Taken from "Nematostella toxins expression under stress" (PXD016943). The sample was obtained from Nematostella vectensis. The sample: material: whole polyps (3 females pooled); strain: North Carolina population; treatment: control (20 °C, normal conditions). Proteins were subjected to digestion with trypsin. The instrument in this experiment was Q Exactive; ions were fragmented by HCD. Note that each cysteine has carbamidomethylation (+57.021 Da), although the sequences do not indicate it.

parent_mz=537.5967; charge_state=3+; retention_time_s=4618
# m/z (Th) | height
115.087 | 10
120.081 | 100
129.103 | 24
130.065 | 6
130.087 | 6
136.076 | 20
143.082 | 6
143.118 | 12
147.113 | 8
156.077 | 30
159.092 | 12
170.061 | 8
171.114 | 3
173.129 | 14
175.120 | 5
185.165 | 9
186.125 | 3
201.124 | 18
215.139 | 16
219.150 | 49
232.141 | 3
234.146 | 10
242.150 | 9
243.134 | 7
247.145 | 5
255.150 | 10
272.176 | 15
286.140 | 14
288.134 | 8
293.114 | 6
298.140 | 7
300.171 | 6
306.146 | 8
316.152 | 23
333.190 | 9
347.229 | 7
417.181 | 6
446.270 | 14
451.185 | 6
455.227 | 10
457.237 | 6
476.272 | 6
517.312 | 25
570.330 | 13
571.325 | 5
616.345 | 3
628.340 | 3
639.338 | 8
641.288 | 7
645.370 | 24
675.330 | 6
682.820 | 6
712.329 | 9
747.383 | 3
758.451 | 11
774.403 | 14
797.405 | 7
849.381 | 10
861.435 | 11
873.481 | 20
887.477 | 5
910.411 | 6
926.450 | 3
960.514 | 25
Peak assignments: y1 at 156.077, y4 at 455.227, y6 at 641.288, y7 at 712.329, y8 at 849.381, y13++ at 682.820, b2 at 247.145, a2 at 219.150, internal DGL at 286.140, internal DGLM at 417.181, imm F at 120.081
Call: FVDGLMVHAGEPTTH [0.85]
Modified residues: none
Molecular formula: C71H107N19O22S
Monoisotopic mass: 1609.7559 Da
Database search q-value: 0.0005
Observed mass: 1609.768 Da